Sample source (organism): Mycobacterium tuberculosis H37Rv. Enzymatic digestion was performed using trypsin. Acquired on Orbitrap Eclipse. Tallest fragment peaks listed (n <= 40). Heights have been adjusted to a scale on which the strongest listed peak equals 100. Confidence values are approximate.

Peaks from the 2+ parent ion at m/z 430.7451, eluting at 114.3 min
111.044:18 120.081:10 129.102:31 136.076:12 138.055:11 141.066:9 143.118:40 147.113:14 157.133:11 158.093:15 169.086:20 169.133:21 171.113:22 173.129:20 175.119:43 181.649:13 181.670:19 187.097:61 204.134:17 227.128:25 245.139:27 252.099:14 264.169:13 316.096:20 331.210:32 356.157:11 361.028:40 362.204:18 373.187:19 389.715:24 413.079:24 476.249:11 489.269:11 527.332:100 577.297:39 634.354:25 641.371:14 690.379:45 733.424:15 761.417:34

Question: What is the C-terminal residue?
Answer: The residue is lysine (K).

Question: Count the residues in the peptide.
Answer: A total of 9 residues.

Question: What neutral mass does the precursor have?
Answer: (m/z − 1.00728) × 2 = 859.476 Da.

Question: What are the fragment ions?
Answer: 129.10 -> y1-H2O | 143.12 -> a2 | 147.11 -> y1 | 171.11 -> b2 | 204.13 -> y2 | 362.20 -> y4 | 476.25 -> y5 | 577.30 -> y6 | 690.38 -> y7 | 761.42 -> y8

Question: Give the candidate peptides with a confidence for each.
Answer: VALTNSAGK, probability 99%

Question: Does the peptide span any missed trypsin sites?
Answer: Missed sites: 0.

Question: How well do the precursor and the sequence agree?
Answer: Against the calculated m/z of 430.7454, the error is -0.8 ppm.

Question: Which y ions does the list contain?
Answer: y1, y2, y4, y5, y6, y7 and y8.